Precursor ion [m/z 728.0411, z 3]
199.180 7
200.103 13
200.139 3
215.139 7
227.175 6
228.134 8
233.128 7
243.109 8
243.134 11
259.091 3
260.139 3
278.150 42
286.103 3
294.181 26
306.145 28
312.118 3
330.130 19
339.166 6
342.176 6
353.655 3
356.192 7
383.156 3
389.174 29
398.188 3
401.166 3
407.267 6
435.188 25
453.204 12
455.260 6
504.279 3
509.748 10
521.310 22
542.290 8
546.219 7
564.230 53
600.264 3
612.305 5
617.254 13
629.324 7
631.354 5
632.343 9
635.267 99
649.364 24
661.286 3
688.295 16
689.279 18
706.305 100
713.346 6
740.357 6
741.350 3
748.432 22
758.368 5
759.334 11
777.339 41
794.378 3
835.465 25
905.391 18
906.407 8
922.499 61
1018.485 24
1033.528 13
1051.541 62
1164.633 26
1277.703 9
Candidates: {"[Carbamidomethyl]-TFEEAAAQLLESSVQNLFK": "75%"}
Observed mass: 2181.101 Da
Peak labels: {"294.181": "y2", "407.267": "y3", "521.310": "y4", "649.364": "y5", "748.432": "y6", "835.465": "y7", "922.499": "y8", "1051.541": "y9", "1164.633": "y10", "1277.703": "y11", "306.145": "b2", "435.188": "b3", "564.230": "b4", "635.267": "b5", "706.305": "b6", "777.339": "b7", "905.391": "b8", "1018.485": "b9", "504.279": "y4-NH3", "632.343": "y5-NH3", "1033.528": "y9-H2O", "546.219": "b4-H2O", "617.254": "b5-H2O", "688.295": "b6-H2O", "759.334": "b7-H2O", "278.150": "a2", "199.180": "LL-CO internal", "200.103": "AQ internal", "200.139": "VQ-CO internal", "215.139": "LE-CO internal", "227.175": "LL internal", "228.134": "VQ internal", "243.109": "QN internal", "243.134": "LE internal", "259.091": "EE internal", "312.118": "EEA-H2O internal", "330.130": "EEA internal", "342.176": "VQN internal", "356.192": "QNL internal", "401.166": "EEAA internal", "455.260": "VQNL internal"}

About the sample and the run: Organism of origin: Homo sapiens. The study asks how SIRT6 and the anaphase-promoting complex (APC/C) regulate each other during mitosis. HEK293T cells stably expressing FLAG-tagged SIRT6 or an empty vector were arrested in mitosis with paclitaxel, and anti-FLAG immunoprecipitates were analysed by affinity purification mass spectrometry to find SIRT6 interaction partners. Recorded for this sample: strain: HEK293T; material: cells; treatment: paclitaxel (mitotic arrest); time: mitosis; medium: DMEM with 10% fetal bovine serum; extract: anti-FLAG immunoprecipitation, in-gel digest. Proteolytic enzyme: trypsin. The fragmentation method was HCD, and the measurements were made on Q Exactive HF.